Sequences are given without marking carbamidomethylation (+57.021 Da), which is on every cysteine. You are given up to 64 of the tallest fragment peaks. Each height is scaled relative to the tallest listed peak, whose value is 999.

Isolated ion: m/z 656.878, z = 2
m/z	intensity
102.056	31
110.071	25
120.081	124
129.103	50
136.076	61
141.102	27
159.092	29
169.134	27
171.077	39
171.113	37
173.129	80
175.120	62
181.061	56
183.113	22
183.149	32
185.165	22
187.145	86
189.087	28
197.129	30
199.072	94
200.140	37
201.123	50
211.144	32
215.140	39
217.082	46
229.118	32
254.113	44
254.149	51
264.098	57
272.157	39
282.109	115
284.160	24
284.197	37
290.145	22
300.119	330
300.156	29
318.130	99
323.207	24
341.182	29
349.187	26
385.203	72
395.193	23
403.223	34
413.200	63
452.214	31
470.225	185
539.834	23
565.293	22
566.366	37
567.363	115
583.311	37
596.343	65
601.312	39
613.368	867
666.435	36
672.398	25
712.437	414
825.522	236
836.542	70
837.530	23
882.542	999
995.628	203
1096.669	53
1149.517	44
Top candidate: ESTLGLVPLLS[Formyl]R
P(correct): 90%
Explained intensity: 74% | Backbone bonds with an ion: 9 of 11 | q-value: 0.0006 | Protein's organism: Sordaria macrospora | Measured neutral mass: 1311.741 Da
Fragment assignments:
  102.056 a1
  169.134 internal VP-CO
  171.113 internal LG
  175.120 y1
  183.149 internal PL-CO
  187.145 internal TL-CO
  189.087 a2
  197.129 internal VP
  199.072 b2-H2O
  201.123 internal LS[Formyl]-CO
  211.144 internal PL
  215.140 internal TL
  217.082 b2
  229.118 internal LS[Formyl]
  284.197 internal LGL
  290.145 y2
  300.119 b3-H2O
  318.130 b3
  403.223 y3
  413.200 b4-H2O
  470.225 b5-H2O
  539.834 y10-H2O++
  583.311 b6-H2O
  596.343 y5-NH3
  601.312 b6
  613.368 y5
  712.437 y6
  825.522 y7
  882.542 y8
  995.628 y9
  1096.669 y10

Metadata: The sample under study is from Sordaria macrospora. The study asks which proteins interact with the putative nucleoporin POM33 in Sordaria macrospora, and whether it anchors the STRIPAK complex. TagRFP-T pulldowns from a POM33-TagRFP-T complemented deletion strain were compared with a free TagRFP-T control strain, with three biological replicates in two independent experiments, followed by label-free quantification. Experimental condition: material: mycelium; medium: biomalt maize medium (BMM), liquid; time: 3 days growth; extract: anti-TagRFP-T pulldown, in-gel tryptic digest. Proteolysis was carried out with trypsin. For these measurements the instrument was Q Exactive HF. These are deconvoluted peaks, so an ion of higher charge, the precursor included, can appear at its 1+ m/z.